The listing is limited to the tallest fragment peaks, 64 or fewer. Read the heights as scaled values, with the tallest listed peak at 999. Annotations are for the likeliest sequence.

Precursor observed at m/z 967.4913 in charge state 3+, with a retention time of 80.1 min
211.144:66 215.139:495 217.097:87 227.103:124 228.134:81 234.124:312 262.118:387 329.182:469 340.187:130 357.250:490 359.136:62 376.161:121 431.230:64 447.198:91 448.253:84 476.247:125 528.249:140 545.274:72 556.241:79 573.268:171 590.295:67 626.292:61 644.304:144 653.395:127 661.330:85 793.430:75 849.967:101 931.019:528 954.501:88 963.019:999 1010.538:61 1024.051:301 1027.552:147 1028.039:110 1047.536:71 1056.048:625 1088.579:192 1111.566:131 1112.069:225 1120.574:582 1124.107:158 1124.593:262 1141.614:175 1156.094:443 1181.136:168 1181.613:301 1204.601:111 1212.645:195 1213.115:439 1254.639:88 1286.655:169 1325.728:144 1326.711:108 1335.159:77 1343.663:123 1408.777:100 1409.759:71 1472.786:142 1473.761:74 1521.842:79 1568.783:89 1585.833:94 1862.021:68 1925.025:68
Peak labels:
m/z 357.250: y3
m/z 653.395: y6
m/z 1027.552: y8
m/z 1141.614: y9
m/z 1212.645: y10
m/z 1325.728: y11
m/z 1472.786: y12
m/z 1585.833: y13
m/z 793.430: y13²⁺
m/z 849.967: y14²⁺
m/z 1925.025: y16
m/z 963.019: y16²⁺
m/z 1056.048: y18²⁺
m/z 1120.574: y19²⁺
m/z 1156.094: y20²⁺
m/z 1213.115: y21²⁺
m/z 1286.655: y22²⁺
m/z 1343.663: y23²⁺
m/z 215.139: b2
m/z 329.182: b3
m/z 476.247: b4
m/z 590.295: b5
m/z 661.330: b6
m/z 1010.538: y8-NH3
m/z 1124.593: y9-NH3
m/z 1408.777: y12-CH4SO
m/z 931.019: y16-CH4SO²⁺
m/z 954.501: y16-NH3²⁺
m/z 1024.051: y18-CH4SO²⁺
m/z 1047.536: y18-NH3²⁺
m/z 1088.579: y19-CH4SO²⁺
m/z 1111.566: y19-H2O²⁺
m/z 1112.069: y19-NH3²⁺
m/z 1204.601: y21-NH3²⁺
m/z 1254.639: y22-CH4SO²⁺
m/z 1335.159: y23-NH3²⁺
m/z 573.268: b5-NH3
m/z 644.304: b6-NH3
m/z 448.253: a4
m/z 211.144: int PL
m/z 227.103: int EP
m/z 228.134: int LN
m/z 234.124: int NF-CO
m/z 262.118: int NF
m/z 340.187: int PEL
m/z 376.161: int NFN
m/z 447.198: int NFNA
Putative peptide: TLNFNAEGEPELLM[+15.9949]LANW[+31.9898]RPAQPLK - very likely
Elemental formula: C129H202N34O40S | Calculated mass: 2899.4538 Da | Source protein: Carbonic anhydrase 2 (CA2, P00921) | Protein positions: 227-251 | Taxon: Bos taurus | Measured neutral mass: 2899.452 Da | Order not shown by the fragments: T1-L2, G8-E9, P10-E11, W18-R19, P20-Q22, P23-K25

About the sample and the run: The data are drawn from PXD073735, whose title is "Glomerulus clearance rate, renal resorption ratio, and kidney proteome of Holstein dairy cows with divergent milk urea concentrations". Origin (species): Bos taurus. The digestion used trypsin. For these measurements the instrument was Q Exactive HF.